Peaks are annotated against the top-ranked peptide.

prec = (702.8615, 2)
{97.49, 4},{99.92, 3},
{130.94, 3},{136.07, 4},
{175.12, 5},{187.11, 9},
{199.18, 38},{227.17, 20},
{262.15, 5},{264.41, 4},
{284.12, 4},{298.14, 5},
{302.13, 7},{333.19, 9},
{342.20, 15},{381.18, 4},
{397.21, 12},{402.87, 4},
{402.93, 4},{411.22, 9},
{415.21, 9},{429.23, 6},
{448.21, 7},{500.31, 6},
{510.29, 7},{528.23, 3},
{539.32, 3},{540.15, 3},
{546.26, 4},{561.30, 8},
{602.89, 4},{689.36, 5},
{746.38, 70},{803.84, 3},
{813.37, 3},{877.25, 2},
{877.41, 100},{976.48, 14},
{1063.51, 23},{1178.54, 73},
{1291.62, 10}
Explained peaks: 175.12 (y1 +R) | 262.15 (y2 +S) | 333.19 (y3 +A) | 448.21 (y4 +D) | 561.30 (y5 +L) | 689.36 (y6 +Q) | 746.38 (y7 +G) | 877.41 (y8 +M) | 976.48 (y9 +V) | 1063.51 (y10 +S) | 1178.54 (y11 +D) | 1291.62 (y12 +L) | 227.17 (b2 +IL) | 342.20 (b3 +D) | 429.23 (b4 +S) | 411.22 (b4-H2O) | 510.29 (b5-H2O) | 199.18 (a2) | 187.11 (internal SV) | 284.12 (internal DSV-H2O) | 302.13 (internal DSV) | 415.21 (internal LDSV)
Matches:
  ILDSVMGQLDASR: very high, 99%
Calculated mass: 1403.7079 Da | Observed mass: 1403.708 Da

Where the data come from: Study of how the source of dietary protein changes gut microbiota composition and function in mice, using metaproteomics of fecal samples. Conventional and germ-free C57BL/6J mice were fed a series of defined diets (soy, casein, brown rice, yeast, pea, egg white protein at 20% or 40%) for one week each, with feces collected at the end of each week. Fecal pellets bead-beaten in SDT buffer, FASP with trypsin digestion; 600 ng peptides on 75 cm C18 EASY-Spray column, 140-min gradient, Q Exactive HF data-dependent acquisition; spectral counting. The sample: strain: C57BL/6J; material: feces; treatment: 20% casein protein diet. Proteolytic enzyme: trypsin. Acquisition: HCD on Q Exactive HF.